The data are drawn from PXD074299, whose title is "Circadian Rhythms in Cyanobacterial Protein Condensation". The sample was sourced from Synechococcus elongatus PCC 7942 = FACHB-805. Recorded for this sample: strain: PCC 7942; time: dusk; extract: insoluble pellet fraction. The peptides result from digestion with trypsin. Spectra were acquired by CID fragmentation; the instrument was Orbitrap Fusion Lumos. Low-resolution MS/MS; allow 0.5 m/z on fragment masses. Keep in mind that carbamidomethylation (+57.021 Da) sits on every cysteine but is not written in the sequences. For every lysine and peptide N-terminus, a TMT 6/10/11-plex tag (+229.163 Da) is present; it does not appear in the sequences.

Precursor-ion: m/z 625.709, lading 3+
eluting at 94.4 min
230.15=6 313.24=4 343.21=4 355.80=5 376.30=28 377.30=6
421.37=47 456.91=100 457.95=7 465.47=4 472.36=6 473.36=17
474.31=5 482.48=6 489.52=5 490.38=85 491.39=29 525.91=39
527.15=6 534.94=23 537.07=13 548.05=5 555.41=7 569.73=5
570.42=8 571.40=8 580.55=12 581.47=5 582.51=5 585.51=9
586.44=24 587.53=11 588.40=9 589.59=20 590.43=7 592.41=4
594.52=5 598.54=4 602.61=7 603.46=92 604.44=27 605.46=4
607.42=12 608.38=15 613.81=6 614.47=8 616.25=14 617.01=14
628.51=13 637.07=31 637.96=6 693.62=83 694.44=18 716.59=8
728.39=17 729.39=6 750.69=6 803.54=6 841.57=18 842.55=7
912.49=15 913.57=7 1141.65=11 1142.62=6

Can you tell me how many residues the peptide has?
The peptide is 13 residues long.

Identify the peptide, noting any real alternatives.
QVLSAIACSILNK (very high, 99%)

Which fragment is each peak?
376.30 is y1, 377.30 is y1+i, 421.37 is b6^2, 456.91 is b7^2, 472.36 is y2-18, 473.36 is y2-17 or y6-18^2, 482.48 is y6^2, 490.38 is y2, 491.39 is y2+i, 537.07 is b8^2, 570.42 is b3, 571.40 is b9-18^2, 580.55 is b9^2, 585.51 is y3-18, 586.44 is y3-17, 587.53 is y3-17+i, 603.46 is y3, 604.44 is y3+i, 637.07 is b10^2, 693.62 is b11^2, 716.59 is y4, 728.39 is b5, 729.39 is b5+i, 803.54 is y5, 841.57 is b6, 842.55 is b6+i, 912.49 is b7, 913.57 is b7+i, 1141.65 is b9-18

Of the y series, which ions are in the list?
y1, y2, y3, y4, y5 and y6.